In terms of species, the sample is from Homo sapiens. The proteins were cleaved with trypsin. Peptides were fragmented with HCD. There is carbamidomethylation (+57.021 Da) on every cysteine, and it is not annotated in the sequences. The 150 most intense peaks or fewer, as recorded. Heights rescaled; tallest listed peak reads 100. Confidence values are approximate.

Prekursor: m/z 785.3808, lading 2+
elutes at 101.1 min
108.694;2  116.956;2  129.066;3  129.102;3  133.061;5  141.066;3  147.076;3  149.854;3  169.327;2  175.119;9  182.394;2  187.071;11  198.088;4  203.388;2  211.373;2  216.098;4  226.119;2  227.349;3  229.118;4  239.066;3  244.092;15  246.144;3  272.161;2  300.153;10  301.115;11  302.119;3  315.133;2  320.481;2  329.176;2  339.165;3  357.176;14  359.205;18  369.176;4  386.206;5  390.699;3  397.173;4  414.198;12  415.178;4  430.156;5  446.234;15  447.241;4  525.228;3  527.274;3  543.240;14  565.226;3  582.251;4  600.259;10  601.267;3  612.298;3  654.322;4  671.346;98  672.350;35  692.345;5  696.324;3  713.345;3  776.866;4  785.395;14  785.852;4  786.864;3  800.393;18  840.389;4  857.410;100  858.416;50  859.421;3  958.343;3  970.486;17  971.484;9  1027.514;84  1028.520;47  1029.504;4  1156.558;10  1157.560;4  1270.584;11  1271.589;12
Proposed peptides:
1. ADLNQ(deam)GIGEPQSPSR [confident]
Mods: deamidation on Q5
Monoisotopic mass: 1568.7431 Da
Assignments: y8 (857.41); y6 (671.35); y10 (1027.51); y8 M+1 (858.42); y10 M+1 (1028.52); y6 M+1 (672.35); y7 (800.39); y3 (359.21); y9 (970.49); int NQ(deam) (244.09); y4 (446.23); int LNQ(deam) (357.18); b5 (543.24); b4 (414.20); int NQ(deam)G (301.12); b2 (187.07); b3 (300.15); b6 (600.26); y11 (1156.56); y9 M+1 (971.48); y1 (175.12); a4 (386.21); y13(2+) (692.35); int QS (216.10); y8-NH3 (840.39); y6-NH3 (654.32); int QS-H2O (198.09); y4 M+1 (447.24); b6-H2O (582.25); precursor-NH3(2+) (776.87); b4-NH3 (397.17); int DL (229.12); y11 M+1 (1157.56); y8 M+2 (859.42); int NQ(deam)G M+1 (302.12); b5-H2O (525.23); b6 M+1 (601.27); b7 (713.35); b7-NH3 (696.32); int PQ (226.12); a3 (272.16)